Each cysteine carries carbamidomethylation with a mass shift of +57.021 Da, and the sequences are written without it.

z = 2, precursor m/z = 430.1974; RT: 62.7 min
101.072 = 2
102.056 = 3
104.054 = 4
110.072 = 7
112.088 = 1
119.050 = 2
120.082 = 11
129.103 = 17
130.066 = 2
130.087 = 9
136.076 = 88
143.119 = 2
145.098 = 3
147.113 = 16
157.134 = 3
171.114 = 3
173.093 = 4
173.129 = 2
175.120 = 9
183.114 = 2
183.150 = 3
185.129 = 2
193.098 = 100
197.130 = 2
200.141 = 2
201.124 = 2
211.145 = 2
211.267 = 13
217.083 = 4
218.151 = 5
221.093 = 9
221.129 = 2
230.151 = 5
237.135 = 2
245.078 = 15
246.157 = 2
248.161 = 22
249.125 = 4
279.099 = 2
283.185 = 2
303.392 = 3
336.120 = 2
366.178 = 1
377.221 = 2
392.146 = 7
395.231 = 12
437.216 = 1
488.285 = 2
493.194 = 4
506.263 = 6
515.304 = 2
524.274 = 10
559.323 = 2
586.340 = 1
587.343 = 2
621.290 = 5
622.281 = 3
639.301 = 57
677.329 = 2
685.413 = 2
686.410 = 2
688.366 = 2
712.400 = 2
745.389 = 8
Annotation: [(147.113, "y1 +K"), (248.161, "y2 +T"), (395.231, "y3 +F"), (524.274, "y4 +E"), (639.301, "y5 +D"), (221.093, "b2 +GY"), (336.120, "b3 +D"), (129.103, "y1-H2O"), (130.087, "y1-NH3"), (230.151, "y2-H2O"), (377.221, "y3-H2O"), (506.263, "y4-H2O"), (621.290, "y5-H2O"), (622.281, "y5-NH3"), (193.098, "a2"), (217.083, "internal-DE-CO"), (221.129, "internal-FT-CO"), (245.078, "internal-DE"), (249.125, "internal-FT"), (279.099, "internal-YD"), (392.146, "internal-DEF"), (493.194, "internal-DEFT"), (102.056, "Imm-E"), (120.082, "Imm-F"), (136.076, "Imm-Y")]
Proposed peptide: GYDEFTK, 0.99
Elemental formula: C39H54N8O14; Monoisotopic mass: 858.3759 Da; Mass error: +5.0 ppm; Matched intensity: 79%; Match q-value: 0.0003; Source protein: Thioredoxin domain-containing protein 17 (cl, Q9VMQ9); Protein's organism: Drosophila melanogaster; Observed mass: 858.380 Da

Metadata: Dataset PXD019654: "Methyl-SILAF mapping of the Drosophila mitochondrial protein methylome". This sample is of Drosophila melanogaster origin. Protease used: trypsin. Fragmentation | HCD.